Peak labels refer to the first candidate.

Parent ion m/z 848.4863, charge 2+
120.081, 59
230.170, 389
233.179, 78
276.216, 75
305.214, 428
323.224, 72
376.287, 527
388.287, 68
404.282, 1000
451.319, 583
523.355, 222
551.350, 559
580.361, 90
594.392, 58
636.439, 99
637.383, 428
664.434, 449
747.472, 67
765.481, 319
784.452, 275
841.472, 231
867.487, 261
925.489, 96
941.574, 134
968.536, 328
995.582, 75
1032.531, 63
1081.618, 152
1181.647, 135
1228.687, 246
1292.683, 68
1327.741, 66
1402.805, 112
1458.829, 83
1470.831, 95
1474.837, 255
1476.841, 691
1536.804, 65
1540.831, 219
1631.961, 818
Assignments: imm F = 120.081; whole tag = 305.214; a1 = 376.287; b1 = 404.282; y1 = 451.319; a2 = 523.355; b2 = 551.350; y2 = 580.361; a3 = 636.439; y3 = 637.383; b3 = 664.434; b4-H2O = 747.472; b4 = 765.481; y4 = 784.452; y5-CH4SO = 867.487; y6-CH4SO = 968.536; b6-CH4SO = 995.582; y6 = 1032.531; y7-CH4SO = 1081.618; b8-CH4SO = 1181.647; y8-CH4SO = 1228.687; y8 = 1292.683
Suggested sequence: [TMTpro]-VFLTM[Oxidation]FGEK[TMTpro]
Certainty: 0.99
Other candidates: none
Modifications: a TMTpro tag on the N-terminus, oxidation on M5 and a TMTpro tag on K9
Chemical formula: C67[13C]14H128N12[15N]4O20S
Bonds covered: 8 of 8
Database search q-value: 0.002
Neutral mass: 1694.958 Da
Residues whose order the peaks leave open: none

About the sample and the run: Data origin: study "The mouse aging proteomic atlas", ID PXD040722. Sample species: Mus musculus. The sample: strain: C57BL/6J; genotype: wild type; mixed in run: ages 6, 15, 24 and 30 months. Enzymatic digestion was performed using trypsin. Analysis was carried out on Orbitrap Fusion Lumos.